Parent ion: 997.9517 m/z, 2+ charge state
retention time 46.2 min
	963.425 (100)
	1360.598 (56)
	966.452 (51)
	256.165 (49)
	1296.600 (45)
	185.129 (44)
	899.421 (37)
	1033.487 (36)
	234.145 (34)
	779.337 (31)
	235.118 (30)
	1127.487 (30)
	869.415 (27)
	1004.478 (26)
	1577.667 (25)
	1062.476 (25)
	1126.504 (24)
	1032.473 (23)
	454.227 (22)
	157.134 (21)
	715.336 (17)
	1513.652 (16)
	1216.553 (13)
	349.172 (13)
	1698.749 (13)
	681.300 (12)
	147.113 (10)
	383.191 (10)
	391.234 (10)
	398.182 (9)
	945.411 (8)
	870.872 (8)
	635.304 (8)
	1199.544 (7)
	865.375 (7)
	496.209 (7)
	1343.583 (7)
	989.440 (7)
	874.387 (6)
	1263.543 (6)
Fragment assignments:
147.113	y1 +K
234.145	y2 +S
349.172	y3 +D
496.209	y4 +M[Oxidation]
779.337	y6 +PW
963.425	y8 +PS
1263.543	y10 +HY
1360.598	y11 +P
185.129	b2 +AL
256.165	b3 +A
635.304	b6 +YSE
869.415	b8 +PH
1032.473	b9 +Y
1216.553	b11 +PS
715.336	y6-CH4SO
899.421	y8-CH4SO
945.411	y8-H2O
1199.544	y10-CH4SO
1296.600	y11-CH4SO
1343.583	y11-NH3
157.134	a2
1004.478	a9
989.440	p-NH3 2+
235.118	int(PH)
398.182	int(PHY)
Peptide: ALAYSEPHYPSPWM[Oxidation]DSK
Estimated confidence: very strong, 99%
Competing matches: none
Formula: C91H127N21O28S
Intensity explained: 68%
Bond coverage: 11 of 16
Protein: Beta-glucosidase cel3A (SMACR_04515, A0A8S8ZR20)
Organism: Sordaria macrospora
Observed mass: 1993.889 Da
Order taken from the database: A1-L2, Y4-E6, P10-S11, P12-W13

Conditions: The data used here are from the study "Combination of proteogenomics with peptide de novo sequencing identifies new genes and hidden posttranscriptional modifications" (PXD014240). The sample under study is from Sordaria macrospora. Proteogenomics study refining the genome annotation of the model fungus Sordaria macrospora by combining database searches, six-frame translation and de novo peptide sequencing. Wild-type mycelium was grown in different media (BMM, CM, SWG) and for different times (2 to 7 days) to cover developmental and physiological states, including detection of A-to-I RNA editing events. The sample: strain: R19027 (wild type); genotype: wild type; genome: PRJNA391581; material: mycelium; time: 7 days; medium: BMM liquid medium; method: trypsin digestion, pH 8. For digestion, trypsin was used.